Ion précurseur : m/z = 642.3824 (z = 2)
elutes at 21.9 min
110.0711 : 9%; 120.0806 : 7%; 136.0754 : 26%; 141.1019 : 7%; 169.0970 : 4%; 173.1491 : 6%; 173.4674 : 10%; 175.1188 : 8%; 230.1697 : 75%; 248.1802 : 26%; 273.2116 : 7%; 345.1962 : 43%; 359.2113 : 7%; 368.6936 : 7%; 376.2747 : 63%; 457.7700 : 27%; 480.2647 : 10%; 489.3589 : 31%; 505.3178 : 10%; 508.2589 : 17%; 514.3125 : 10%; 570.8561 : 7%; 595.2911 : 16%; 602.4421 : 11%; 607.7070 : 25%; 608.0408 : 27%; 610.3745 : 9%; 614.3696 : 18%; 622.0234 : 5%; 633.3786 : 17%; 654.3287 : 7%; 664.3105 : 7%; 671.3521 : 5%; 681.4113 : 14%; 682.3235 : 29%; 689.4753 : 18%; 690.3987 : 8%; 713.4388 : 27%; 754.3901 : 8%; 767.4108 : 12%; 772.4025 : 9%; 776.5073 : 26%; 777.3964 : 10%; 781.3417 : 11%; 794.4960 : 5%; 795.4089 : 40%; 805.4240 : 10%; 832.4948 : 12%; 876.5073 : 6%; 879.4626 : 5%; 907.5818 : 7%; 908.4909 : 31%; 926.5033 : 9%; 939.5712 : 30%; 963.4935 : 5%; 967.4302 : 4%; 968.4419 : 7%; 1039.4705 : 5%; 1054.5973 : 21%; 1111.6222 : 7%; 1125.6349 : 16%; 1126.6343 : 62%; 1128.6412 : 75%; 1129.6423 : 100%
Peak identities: 136.0754 [immonium Y], 230.1697 [intact tag], 345.1962 [b1], 376.2747 [y1], 480.2647 [a2], 489.3589 [y2], 508.2589 [b2], 595.2911 [b3], 602.4421 [y3], 633.3786 [p-H2O++], 654.3287 [a4], 664.3105 [b4-H2O], 682.3235 [b4], 689.4753 [y4], 767.4108 [a5], 776.5073 [y5], 777.3964 [b5-H2O], 795.4089 [b5], 908.4909 [b6], 939.5712 [y6]
Candidate: [TMT6plex]-DYSSILK[TMT6plex] [secure]
Modified residues: a TMT 6/10/11-plex tag on the N-terminus and a TMT 6/10/11-plex tag on K7
Calculated mass: 1282.7538 Da
Precursor error: -2.8 ppm
Intensity explained: 43%
Bond coverage: 6 of 6
Protein: Nuclear localization protein (CTHT_0060030, G0SEX4)
Residues: 354-360
Species: Chaetomium thermophilum
Neutral mass: 1282.750 Da
Residues whose order the peaks leave open: none

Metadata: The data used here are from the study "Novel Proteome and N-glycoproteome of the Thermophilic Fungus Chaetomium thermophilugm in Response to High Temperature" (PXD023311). Sample origin: Thermochaetoides thermophila. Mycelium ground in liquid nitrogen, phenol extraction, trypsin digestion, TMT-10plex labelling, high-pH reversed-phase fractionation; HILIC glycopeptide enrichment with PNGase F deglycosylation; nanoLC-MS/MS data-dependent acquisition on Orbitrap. Recorded for this sample: strain: CGMCC 3.17990; material: mycelium; medium: CCM medium; time: 3 days growth; temperature: 30, 50 and 55 °C mixed in one TMT set; fraction: 9. The sample was digested using trypsin. Recorded with HCD fragmentation (instrument: Q Exactive Plus).